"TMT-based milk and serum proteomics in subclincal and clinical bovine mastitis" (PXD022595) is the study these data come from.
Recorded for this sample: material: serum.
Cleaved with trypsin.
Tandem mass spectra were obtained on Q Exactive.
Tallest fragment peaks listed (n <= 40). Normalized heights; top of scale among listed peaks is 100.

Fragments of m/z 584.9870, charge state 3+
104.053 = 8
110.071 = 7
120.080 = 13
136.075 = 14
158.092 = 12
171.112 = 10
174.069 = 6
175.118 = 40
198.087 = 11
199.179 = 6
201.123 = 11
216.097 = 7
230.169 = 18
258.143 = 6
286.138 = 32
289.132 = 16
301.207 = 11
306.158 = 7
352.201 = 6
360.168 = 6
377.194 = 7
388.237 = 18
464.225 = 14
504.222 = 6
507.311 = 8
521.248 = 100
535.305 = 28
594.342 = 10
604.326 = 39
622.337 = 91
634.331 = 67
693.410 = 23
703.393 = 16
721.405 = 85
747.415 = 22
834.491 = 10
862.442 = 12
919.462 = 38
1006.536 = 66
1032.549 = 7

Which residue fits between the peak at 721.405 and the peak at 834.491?
Gap: 113.086 | Match: leucine or isoleucine (L/I) | Residue mass: 113.084

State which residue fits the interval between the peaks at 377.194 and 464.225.
They sit 87.031 apart, and that matches serine (S) (residue mass 87.032).

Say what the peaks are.
175.118 = y1, 306.158 = y2, 377.194 = y3, 464.225 = y4, 521.248 = y5, 634.331 = y6, 747.415 = y7, 862.442 = y8, 919.462 = y9, 1032.549 = y10, 301.207 = b1, 388.237 = b2, 535.305 = b3, 622.337 = b4, 721.405 = b5, 834.491 = b6, 1006.536 = b8, 158.092 = y1-NH3, 289.132 = y2-NH3, 360.168 = y3-NH3, 504.222 = y5-NH3, 604.326 = b4-H2O, 703.393 = b5-H2O, 507.311 = a3, 594.342 = a4, 693.410 = a5, 171.112 = LG internal, 198.087 = GSA-H2O internal, 216.097 = GSA internal, 258.143 = LGS internal, 286.138 = LGD internal, 104.053 = immonium M, 120.080 = immonium F, 230.169 = tag ion

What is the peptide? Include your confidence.
(+229.16)-ASFSVLGDILGSAMR [very high]

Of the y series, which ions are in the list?
y1, y2, y3, y4, y5, y6, y7, y8, y9 and y10.